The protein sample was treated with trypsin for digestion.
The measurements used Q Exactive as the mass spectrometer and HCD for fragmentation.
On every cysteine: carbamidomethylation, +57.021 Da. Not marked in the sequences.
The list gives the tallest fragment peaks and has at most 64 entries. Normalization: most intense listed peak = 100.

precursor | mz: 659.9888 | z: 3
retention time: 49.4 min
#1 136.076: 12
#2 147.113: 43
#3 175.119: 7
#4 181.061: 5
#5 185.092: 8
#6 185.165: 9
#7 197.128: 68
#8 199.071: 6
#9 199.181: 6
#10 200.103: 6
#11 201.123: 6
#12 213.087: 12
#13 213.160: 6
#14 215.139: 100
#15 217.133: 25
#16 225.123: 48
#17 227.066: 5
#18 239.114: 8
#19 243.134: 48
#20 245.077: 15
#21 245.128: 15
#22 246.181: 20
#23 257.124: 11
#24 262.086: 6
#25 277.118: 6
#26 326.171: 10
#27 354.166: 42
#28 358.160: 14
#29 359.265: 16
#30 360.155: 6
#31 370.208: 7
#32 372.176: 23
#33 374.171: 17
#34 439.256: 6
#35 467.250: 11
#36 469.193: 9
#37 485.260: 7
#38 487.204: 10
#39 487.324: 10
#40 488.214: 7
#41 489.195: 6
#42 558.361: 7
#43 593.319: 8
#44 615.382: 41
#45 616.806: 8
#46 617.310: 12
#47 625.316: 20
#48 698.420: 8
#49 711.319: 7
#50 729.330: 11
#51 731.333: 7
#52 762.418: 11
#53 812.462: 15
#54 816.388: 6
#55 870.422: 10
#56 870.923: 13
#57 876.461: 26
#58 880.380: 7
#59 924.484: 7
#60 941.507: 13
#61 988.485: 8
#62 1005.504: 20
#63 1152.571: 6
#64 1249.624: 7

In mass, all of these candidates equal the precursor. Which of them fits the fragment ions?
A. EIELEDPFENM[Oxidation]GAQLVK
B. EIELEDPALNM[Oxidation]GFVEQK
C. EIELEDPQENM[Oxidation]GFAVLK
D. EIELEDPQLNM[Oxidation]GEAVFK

A
Matched b and y ions: 16 for A, 8 for B, 9 for C and 10 for D.

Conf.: very high
Labelled peaks:
m/z 147.113: y(1)
m/z 185.092: int. DP-CO
m/z 185.165: int. LV-CO
m/z 200.103: int. AQ
m/z 213.087: int. DP
m/z 213.160: int. LV
m/z 215.139: a(2)
m/z 217.133: int. PF-CO
m/z 225.123: b(2)-H2O
m/z 227.066: int. ED-H2O
m/z 243.134: b(2)
m/z 245.077: int. ED
m/z 245.128: int. PF
m/z 246.181: y(2)
m/z 257.124: int. GAQ
m/z 262.086: int. NM[Oxidation]
m/z 277.118: int. FE
m/z 354.166: b(3)-H2O
m/z 358.160: int. LED
m/z 359.265: y(3)
m/z 360.155: int. DPF
m/z 370.208: int. GAQL
m/z 372.176: b(3)
m/z 374.171: int. PFE
m/z 467.250: b(4)-H2O
m/z 485.260: b(4)
m/z 487.204: int. ELED
m/z 487.324: y(4)
m/z 488.214: int. PFEN
m/z 489.195: int. EDPF
m/z 558.361: y(5)
m/z 593.319: y(11)-CH4SO(2+)
m/z 615.382: y(6)
m/z 616.806: y(11)-NH3(2+)
m/z 617.310: y(11)-NH3(2+) isotope
m/z 625.316: y(11)(2+)
m/z 698.420: y(7)-CH4SO
m/z 711.319: b(6)-H2O
m/z 729.330: b(6)
m/z 762.418: y(7)
m/z 812.462: y(8)-CH4SO
m/z 876.461: y(8)
m/z 941.507: y(9)-CH4SO
m/z 988.485: y(9)-NH3
m/z 1005.504: y(9)
m/z 1152.571: y(10)
m/z 1249.624: y(11)